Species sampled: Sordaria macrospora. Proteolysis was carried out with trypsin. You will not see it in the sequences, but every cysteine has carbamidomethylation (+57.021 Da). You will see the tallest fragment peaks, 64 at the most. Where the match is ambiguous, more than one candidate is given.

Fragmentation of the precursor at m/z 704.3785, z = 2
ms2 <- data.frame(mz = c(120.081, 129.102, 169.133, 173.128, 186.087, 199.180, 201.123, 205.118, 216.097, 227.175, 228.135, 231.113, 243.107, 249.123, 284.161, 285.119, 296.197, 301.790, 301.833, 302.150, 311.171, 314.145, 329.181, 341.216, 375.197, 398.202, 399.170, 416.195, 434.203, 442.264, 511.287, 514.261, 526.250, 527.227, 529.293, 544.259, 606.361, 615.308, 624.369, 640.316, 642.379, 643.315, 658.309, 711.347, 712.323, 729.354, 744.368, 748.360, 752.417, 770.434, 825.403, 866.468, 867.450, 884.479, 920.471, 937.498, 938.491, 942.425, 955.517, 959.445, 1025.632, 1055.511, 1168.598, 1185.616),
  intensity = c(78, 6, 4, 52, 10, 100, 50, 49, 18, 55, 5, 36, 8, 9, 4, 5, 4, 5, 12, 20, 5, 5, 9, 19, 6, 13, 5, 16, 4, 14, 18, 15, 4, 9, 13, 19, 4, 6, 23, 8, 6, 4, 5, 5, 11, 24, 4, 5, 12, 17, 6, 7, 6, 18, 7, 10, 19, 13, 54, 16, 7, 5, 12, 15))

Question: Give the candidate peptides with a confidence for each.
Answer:
1. LINTSLQNAFTVS, 99%

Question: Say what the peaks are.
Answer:
- y2, 205.118
- b2, 227.175
- b3, 341.216
- b4, 442.264
- b5, 529.293
- b6, 642.379
- b7, 770.434
- b8, 884.479
- b9, 955.517
- y7-18, 748.360
- b5-18, 511.287
- b6-18, 624.369
- b8-18, 866.468
- b8-17, 867.450
- b9-18, 937.498
- b9-17, 938.491
- b11-18, 1185.616
- a2, 199.180
- int. SL-28, 173.128
- int. NA, 186.087
- int. SL, 201.123
- int. NT, 216.097
- int. IN, 228.135
- int. FT-18, 231.113
- int. QN, 243.107
- int. FT, 249.123
- int. INT-18, 311.171
- int. QNA, 314.145
- int. INT, 329.181
- int. NAFT, 434.203
- immonium F, 120.081

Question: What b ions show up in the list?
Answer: b2, b3, b4, b5, b6, b7, b8 and b9.